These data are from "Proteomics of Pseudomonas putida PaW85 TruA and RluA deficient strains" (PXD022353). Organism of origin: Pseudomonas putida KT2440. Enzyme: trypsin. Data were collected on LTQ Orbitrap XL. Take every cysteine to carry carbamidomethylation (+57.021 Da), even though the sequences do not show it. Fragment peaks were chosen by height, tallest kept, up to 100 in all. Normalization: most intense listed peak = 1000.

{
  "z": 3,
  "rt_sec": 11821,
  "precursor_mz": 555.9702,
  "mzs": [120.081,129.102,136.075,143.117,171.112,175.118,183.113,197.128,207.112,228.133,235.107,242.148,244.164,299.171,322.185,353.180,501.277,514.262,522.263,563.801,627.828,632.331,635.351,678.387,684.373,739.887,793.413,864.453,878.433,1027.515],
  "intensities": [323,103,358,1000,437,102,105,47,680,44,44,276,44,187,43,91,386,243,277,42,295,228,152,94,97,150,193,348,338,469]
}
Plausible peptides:
#1 GLQLGAVYADLDRFK (99%)
Modifications: none; Calculated mass: 1664.8886 Da; Intensity explained: 75%; Bond coverage: 8 of 14; From protein: GAF domain/GGDEF domain protein (PP_2505, Q88JY8); Residues: 210-224; Taxon: Pseudomonas putida; Residues the ladder does not order: G1-L2, G5-A6, L11-K15
Fragment ions: {"120.081": "immonium F", "129.102": "y1-18", "136.075": "immonium Y", "143.117": "a2", "171.112": "b2", "207.112": "int(YA-28)", "228.133": "int(GAV)", "235.107": "int(YA)", "242.148": "int(LQ)", "299.171": "b3", "514.262": "y8^2+", "563.801": "y9^2+", "627.828": "y11^2+", "678.387": "y5", "684.373": "y12^2+", "739.887": "y13-17^2+", "793.413": "y6", "864.453": "y7", "1027.515": "y8"}